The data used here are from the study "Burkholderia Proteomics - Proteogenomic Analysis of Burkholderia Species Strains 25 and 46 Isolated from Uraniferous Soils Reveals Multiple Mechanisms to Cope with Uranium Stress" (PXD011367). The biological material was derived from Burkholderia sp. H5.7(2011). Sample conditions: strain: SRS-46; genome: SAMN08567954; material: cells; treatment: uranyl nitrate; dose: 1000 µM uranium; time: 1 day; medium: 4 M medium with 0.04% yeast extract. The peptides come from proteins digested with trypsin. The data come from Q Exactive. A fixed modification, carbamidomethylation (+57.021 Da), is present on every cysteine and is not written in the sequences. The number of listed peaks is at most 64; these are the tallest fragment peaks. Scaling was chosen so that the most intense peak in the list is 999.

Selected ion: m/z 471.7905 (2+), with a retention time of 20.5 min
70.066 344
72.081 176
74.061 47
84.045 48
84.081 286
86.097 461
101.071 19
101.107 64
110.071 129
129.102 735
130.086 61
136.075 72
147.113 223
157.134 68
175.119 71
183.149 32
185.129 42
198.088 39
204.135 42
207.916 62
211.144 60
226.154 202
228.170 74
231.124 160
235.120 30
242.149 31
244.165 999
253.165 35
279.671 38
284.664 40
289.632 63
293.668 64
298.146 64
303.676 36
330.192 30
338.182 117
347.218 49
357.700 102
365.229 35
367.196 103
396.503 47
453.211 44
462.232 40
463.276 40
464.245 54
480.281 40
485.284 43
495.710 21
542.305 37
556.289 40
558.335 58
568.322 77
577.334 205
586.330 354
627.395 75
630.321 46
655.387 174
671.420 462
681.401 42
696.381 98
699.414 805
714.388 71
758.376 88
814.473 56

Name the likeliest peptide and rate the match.
IRSQTLPK
P(correct): 95%

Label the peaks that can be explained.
{"70.066": "Imm-P", "74.061": "Imm-T", "84.045": "Imm-Q-17", "84.081": "Imm-K-17", "86.097": "Imm-L/I", "101.071": "Imm-Q", "101.107": "Imm-K", "129.102": "y1-18", "130.086": "y1-17", "147.113": "y1", "183.149": "int. LP-28", "211.144": "int. LP", "226.154": "y2-18", "244.165": "y2", "253.165": "b2-17", "284.664": "b5-18^2+", "293.668": "b5^2+", "463.276": "p-17^2+", "485.284": "b4", "558.335": "a5", "568.322": "b5-18", "586.330": "b5", "671.420": "a6", "681.401": "b6-18", "699.414": "b6"}
Apparently also in the isolation window: VKHPIYGK/2 at m/z 471.28, with y2 204.135, b2 228.170, b3 365.229, y3 367.196, y4 480.281, y5 577.334, y6 714.388